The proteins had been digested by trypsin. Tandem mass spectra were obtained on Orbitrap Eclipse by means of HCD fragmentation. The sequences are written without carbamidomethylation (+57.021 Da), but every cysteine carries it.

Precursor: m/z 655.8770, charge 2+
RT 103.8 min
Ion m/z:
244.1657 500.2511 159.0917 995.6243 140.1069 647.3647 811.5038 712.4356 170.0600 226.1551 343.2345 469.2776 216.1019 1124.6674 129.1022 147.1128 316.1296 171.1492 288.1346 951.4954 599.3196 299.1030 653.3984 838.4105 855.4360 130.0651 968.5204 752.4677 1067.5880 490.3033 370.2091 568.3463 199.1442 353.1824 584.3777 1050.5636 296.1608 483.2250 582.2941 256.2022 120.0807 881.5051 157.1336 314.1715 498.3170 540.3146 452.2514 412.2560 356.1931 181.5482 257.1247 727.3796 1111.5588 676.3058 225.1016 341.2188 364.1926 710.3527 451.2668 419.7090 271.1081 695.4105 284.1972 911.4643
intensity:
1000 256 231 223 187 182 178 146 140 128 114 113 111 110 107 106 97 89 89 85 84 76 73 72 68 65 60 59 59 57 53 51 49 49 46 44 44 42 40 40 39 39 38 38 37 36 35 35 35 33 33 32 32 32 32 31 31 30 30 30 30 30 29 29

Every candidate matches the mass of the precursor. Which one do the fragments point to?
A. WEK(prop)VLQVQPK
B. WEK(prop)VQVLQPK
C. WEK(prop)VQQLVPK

C

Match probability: 90%
Peak annotations:
* 129.1022 = y1-H2O
* 147.1128 = y1
* 159.0917 = imm. W
* 226.1551 = y2-H2O
* 244.1657 = y2
* 256.2022 = int K(prop)V-CO
* 257.1247 = int QQ
* 284.1972 = int K(prop)V
* 288.1346 = a2
* 296.1608 = int EK(prop)-H2O
* 314.1715 = int EK(prop)
* 316.1296 = b2
* 341.2188 = int QLV
* 343.2345 = y3
* 356.1931 = int VQQ
* 364.1926 = b5++
* 370.2091 = int QQL
* 412.2560 = int K(prop)VQ
* 419.7090 = b6-NH3++
* 469.2776 = int VQQL
* 483.2250 = b3-NH3
* 498.3170 = y8++
* 500.2511 = b3
* 540.3146 = int K(prop)VQQ
* 582.2941 = b4-NH3
* 584.3777 = y5
* 599.3196 = b4
* 647.3647 = p-NH3++
* 695.4105 = y6-NH3
* 710.3527 = b5-NH3
* 712.4356 = y6
* 727.3796 = b5
* 811.5038 = y7
* 838.4105 = b6-NH3
* 855.4360 = b6
* 951.4954 = b7-NH3
* 968.5204 = b7
* 995.6243 = y8
* 1050.5636 = b8-NH3
* 1067.5880 = b8
* 1124.6674 = y9